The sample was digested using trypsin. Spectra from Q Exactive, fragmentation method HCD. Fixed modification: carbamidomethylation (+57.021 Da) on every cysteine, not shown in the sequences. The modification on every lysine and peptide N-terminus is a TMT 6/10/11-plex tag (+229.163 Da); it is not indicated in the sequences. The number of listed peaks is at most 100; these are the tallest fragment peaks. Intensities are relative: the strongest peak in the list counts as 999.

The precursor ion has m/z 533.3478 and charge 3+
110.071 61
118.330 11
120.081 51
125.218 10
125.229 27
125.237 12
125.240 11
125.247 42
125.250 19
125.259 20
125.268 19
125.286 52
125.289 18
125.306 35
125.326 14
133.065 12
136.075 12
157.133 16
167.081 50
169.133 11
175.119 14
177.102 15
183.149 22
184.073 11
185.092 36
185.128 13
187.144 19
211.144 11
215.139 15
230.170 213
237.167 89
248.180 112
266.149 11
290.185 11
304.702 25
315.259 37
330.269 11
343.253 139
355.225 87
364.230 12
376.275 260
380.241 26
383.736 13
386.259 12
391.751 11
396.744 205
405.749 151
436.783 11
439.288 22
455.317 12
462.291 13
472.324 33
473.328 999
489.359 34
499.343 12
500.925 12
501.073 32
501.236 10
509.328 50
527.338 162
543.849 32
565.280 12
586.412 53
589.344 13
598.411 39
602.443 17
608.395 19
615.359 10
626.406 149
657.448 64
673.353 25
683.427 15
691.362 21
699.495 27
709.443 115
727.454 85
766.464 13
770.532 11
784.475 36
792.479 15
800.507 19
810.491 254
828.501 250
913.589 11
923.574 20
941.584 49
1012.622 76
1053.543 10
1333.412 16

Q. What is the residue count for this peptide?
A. 11 residues long.

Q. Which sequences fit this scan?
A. LPSVTTIAIPK
P(correct): 0.99

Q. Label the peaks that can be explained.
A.
mz,ion
376.275,y1
473.328,y2
237.167,y2^2
586.412,y3
657.448,y4
770.532,y5
343.253,b1
527.338,b3
626.406,b4
727.454,b5
828.501,b6
941.584,b7
1012.622,b8
455.317,y2-H2O
509.328,b3-H2O
608.395,b4-H2O
709.443,b5-H2O
810.491,b6-H2O
923.574,b7-H2O
315.259,a1
499.343,a3
598.411,a4
800.507,a6
913.589,a7
157.133,int(IA-CO)
167.081,int(PS-H2O)
183.149,int(IP-CO)
185.092,int(PS)
185.128,int(IA)
187.144,int(TI-CO)
211.144,int(IP)
215.139,int(TI)
230.170,cleaved tag

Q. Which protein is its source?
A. Alanine--glyoxylate aminotransferase (agxtb, A0A8C5CBQ6), residues 356 to 366.

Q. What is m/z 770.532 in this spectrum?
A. That's y5 at m/z 770.532, in other words the last 5 residues (IAIPK), charge 1+.

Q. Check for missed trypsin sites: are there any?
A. None.